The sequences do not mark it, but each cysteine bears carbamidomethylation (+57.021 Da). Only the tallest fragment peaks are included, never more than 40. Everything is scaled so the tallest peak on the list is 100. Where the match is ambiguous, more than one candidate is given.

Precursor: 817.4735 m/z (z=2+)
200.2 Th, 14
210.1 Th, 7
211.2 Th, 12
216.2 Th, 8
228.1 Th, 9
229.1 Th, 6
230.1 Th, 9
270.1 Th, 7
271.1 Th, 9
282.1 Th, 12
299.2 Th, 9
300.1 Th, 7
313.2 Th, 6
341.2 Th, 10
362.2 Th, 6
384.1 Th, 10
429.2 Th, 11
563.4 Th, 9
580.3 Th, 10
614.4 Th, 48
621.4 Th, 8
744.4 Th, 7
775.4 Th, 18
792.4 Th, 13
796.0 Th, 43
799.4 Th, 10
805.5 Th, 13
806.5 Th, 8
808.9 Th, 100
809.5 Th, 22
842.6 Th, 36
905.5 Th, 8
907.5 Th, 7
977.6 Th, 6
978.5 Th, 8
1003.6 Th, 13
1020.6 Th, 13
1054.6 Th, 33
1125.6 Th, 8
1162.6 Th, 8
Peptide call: [Carbamyl]-RVPLAPDIDAAIIAR, 80%
Interpreted peaks: b1 200.2 | y2-18 228.1 | a2 271.1 | b2-17 282.1 | b2 299.2 | y3-18 341.2 | b5-17 563.4 | b5 580.3 | y6 614.4 | b7-17 775.4 | b7 792.4 | precursor-18^2 808.9 | y8 842.6 | b8 905.5 | b9-17 1003.6 | b9 1020.6 | y10 1054.6 | y11 1125.6 | b11 1162.6

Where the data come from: The digest was prepared with trypsin. Which fragmentation method? HCD. Low-resolution MS/MS; allow 0.5 m/z on fragment masses.